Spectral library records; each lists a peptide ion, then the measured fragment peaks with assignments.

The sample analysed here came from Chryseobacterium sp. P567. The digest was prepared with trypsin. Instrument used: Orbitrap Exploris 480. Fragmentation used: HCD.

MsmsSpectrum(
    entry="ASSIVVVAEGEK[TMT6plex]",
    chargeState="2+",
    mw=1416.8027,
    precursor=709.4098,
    moz=[159.08, 171.11, 171.15, 173.13, 199.14, 201.12, 202.08, 210.09, 213.16, 216.10, 228.10, 230.17, 246.11, 270.14, 270.18, 282.18, 288.15, 300.16, 300.19, 309.16, 312.23, 313.19, 323.17, 327.13, 327.17, 331.20, 341.18, 345.18, 353.22, 359.19, 369.21, 376.28, 381.25, 387.22, 395.23, 408.22, 412.26, 413.24, 422.24, 426.23, 430.27, 440.21, 440.25, 452.29, 458.26, 468.28, 473.28, 486.29, 505.32, 512.31, 529.34, 539.32, 557.33, 562.34, 673.37, 691.38, 762.42, 780.41, 843.48, 861.49, 879.48, 960.55, 1059.62, 1260.66],
    ab=[4, 5, 7, 7, 12, 6, 43, 15, 5, 3, 28, 37, 7, 6, 5, 5, 5, 4, 7, 5, 4, 13, 3, 10, 8, 13, 29, 4, 4, 18, 6, 45, 5, 9, 5, 4, 5, 6, 6, 7, 11, 3, 18, 4, 19, 4, 3, 4, 13, 4, 3, 9, 9, 74, 7, 52, 100, 4, 3, 77, 3, 57, 25, 5],
    label=["b2", "internal VA", "internal VV-28", "internal SI-28", "internal VV", "internal SI", "", "", "internal IV", "", "b3-18", "whole tag", "b3", "internal SSI-18", "internal VVA", "internal SIV-18", "internal SSI", "internal VAE", "internal SIV", "", "internal IVV", "", "", "", "", "a4", "b4-18", "", "", "b4", "", "y1", "", "internal SSIV", "", "", "", "", "y6-18^2", "", "a5", "", "b5-18", "", "b5", "", "", "", "y2", "", "a6", "b6-18", "b6", "y3", "y4-18", "y4", "y5", "", "y6-18", "y6", "", "y7", "y8", ""]
)
How sure: 99%